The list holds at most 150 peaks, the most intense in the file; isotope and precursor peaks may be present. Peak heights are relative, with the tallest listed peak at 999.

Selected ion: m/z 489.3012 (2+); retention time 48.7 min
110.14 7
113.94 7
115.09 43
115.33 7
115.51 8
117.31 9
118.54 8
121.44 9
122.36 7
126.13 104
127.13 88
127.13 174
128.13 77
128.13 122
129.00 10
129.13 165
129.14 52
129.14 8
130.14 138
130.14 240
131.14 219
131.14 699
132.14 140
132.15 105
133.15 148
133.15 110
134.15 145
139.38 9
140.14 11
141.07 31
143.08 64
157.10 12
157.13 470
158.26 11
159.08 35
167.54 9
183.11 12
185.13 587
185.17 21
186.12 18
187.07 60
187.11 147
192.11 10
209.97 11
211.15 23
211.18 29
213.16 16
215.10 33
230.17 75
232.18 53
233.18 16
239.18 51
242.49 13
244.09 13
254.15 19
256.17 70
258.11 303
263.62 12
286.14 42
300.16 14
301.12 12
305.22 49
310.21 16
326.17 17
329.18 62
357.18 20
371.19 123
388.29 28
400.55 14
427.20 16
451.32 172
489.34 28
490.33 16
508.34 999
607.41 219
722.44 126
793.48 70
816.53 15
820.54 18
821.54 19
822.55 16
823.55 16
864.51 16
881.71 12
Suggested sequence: LAADVGK(+304.21)
Chance of being right: 0.99
Also possible: nothing close
Modifications: a TMTpro tag on K7 | Molecular formula: C37[13C]7H77N9[15N]2O13 | Calculated mass: 976.5878 Da | Precursor error: +0.1 ppm | Precursor neutral mass: 976.588 Da
Fragment matches:
115.09: AA-CO internal
126.13: reporter ion
127.13: reporter ion
127.13: reporter ion
128.13: reporter ion
128.13: reporter ion
129.13: reporter ion
129.14: reporter ion
129.14: reporter ion
130.14: reporter ion
130.14: reporter ion
131.14: reporter ion
131.14: reporter ion
132.14: reporter ion
132.15: reporter ion
133.15: reporter ion
133.15: reporter ion
134.15: reporter ion
143.08: AA internal
157.10: VG internal
157.13: a2
159.08: AD-CO internal
185.13: b2
187.07: AD internal
187.11: DV-CO internal
215.10: DV internal
256.17: b3
258.11: AAD internal
286.14: ADV internal
305.22: cleaved tag
357.18: AADV internal
371.19: b4
451.32: y1
490.33: y2-H2O
508.34: y2
607.41: y3
722.44: y4
793.48: y5
864.51: y6

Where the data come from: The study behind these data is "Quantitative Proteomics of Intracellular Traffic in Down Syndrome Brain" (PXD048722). The sample derives from Mus musculus. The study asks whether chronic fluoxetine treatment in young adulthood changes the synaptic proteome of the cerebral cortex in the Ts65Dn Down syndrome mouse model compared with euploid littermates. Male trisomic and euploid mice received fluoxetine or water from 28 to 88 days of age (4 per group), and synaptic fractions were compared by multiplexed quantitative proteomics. Sample details: strain: Ts65Dn x B6C3F1 offspring; material: cerebral cortex synaptic fraction; extract: Triton-insoluble synaptic fraction. Digestion protease: trypsin. Acquisition instrument: Orbitrap Fusion.